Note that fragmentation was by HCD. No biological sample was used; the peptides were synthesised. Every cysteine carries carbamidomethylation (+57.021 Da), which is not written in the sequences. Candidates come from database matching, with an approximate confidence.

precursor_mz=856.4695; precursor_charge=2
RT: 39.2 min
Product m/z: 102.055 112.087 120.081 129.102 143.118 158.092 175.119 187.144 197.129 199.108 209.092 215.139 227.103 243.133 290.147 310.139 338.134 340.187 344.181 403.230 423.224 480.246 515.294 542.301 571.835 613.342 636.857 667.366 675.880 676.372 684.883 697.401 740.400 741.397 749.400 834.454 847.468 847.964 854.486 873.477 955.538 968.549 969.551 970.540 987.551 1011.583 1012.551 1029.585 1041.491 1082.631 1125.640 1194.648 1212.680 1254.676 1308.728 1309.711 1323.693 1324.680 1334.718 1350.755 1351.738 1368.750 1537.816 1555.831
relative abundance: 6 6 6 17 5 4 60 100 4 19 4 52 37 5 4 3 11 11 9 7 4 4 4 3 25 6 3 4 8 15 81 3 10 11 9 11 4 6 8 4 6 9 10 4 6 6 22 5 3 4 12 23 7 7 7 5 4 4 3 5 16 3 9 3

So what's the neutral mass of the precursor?
1710.924 Da, which is the difference m/z − 1.00728 multiplied by 2.

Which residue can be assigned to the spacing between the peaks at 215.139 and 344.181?
The match is glutamate (E): gap 129.042, residue mass 129.043.

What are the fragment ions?
175.119,y1
290.147,y2
403.230,y3
1029.585,y9
515.294,y9++
571.835,y10++
1368.750,y12
684.883,y12++
749.400,y13++
215.139,b2
344.181,b3
1309.711,b12
1537.816,b14
158.092,y1-NH3
542.301,y4-NH3
613.342,y5-NH3
741.397,y6-NH3
854.486,y7-NH3
955.538,y8-NH3
1011.583,y9-H2O
1012.551,y9-NH3
1125.640,y10-NH3
1254.676,y11-NH3
1350.755,y12-H2O
1351.738,y12-NH3
675.880,y12-H2O++
676.372,y12-NH3++
740.400,y13-H2O++
197.129,b2-H2O
423.224,b4-H2O
187.144,a2
847.468,precursor-H2O++
847.964,precursor-NH3++
199.108,int(EP-CO)
209.092,int(EP-H2O)
227.103,int(EP)
243.133,int(LE)
340.187,int(LEP)
102.055,imm(E)
112.087,imm(R-NH3)

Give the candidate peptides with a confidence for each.
TLEPELGTLQARLDR
Certainty: 0.99

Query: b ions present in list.
b2, b3, b12 and b14.

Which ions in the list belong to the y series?
y1, y2, y3, y9, y10, y12 and y13.

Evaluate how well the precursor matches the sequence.
From the calculated m/z, 856.4705, an error of -1.2 ppm follows.

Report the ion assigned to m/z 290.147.
The ion observed at m/z 290.147 is y2. It represents the last 2 residues (DR), charge 1+.